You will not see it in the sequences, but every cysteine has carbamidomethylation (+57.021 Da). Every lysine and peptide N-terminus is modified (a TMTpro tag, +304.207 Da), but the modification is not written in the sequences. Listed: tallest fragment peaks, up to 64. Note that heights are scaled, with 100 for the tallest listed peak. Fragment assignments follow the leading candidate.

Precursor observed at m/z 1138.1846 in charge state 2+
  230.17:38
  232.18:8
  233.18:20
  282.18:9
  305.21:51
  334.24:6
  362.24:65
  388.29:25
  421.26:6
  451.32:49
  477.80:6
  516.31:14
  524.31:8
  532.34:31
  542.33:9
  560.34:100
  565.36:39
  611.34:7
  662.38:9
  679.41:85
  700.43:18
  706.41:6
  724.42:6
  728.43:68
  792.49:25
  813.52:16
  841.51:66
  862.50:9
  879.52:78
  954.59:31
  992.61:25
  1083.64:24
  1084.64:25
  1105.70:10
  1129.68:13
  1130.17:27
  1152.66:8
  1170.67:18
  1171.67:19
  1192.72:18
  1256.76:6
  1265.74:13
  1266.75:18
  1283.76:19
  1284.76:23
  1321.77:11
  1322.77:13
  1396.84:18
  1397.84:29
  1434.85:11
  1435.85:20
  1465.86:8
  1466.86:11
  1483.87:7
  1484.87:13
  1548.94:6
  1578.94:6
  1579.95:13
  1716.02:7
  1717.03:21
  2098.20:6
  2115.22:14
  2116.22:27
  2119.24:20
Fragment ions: 282.18 int. PAI, 305.21 cleaved tag, 334.24 a1, 362.24 b1, 451.32 y1, 524.31 int. PAILE, 532.34 a3, 542.33 b3-H2O, 560.34 b3, 565.36 y2, 611.34 int. PAILES, 662.38 y3-NH3, 679.41 y3, 700.43 a5, 728.43 b5, 792.49 y4, 813.52 a6, 841.51 b6, 862.50 y5-NH3, 879.52 y5, 954.59 b7, 992.61 y6, 1083.64 b8, 1084.64 b8 M+1, 1105.70 y7, 1129.68 prec-NH3++, 1130.17 prec-NH3++ M+1, 1152.66 b9-H2O, 1170.67 b9, 1171.67 b9 M+1, 1192.72 y8, 1265.74 b10-H2O, 1266.75 b10-H2O M+1, 1283.76 b10, 1284.76 b10 M+1, 1321.77 y9, 1322.77 y9 M+1, 1396.84 b11, 1397.84 b11 M+1, 1434.85 y10, 1465.86 b12-H2O, 1466.86 b12-H2O M+1, 1483.87 b12, 1578.94 b13-H2O, 1716.02 y13
Putative peptide: GPTPAILESLISINNK
Probability: 99%
Lower-ranked matches: none close
Mods: only the fixed ones | Elemental formula: C90[13C]14H177N21[15N]4O30 | Calculated monoisotopic mass: 2274.3444 Da | Mass error: +4.5 ppm | Explained intensity: 81% | Bonds covered: 13 of 15 | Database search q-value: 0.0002 | Protein: Serine/threonine-protein kinase mTOR (MTOR, P42345) | Location: 1407-1422 | Measured neutral mass: 2274.355 Da

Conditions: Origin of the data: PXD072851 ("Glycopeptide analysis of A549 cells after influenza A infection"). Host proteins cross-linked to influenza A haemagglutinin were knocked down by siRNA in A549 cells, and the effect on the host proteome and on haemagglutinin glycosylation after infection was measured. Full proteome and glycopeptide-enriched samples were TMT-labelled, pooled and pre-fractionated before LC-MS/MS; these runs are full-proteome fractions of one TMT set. Recorded for this sample: organism: Homo sapiens; influenza A virus; strain: A549; material: cells; fraction: F13. Protease for the digest: trypsin. For these spectra the fragmentation method was HCD.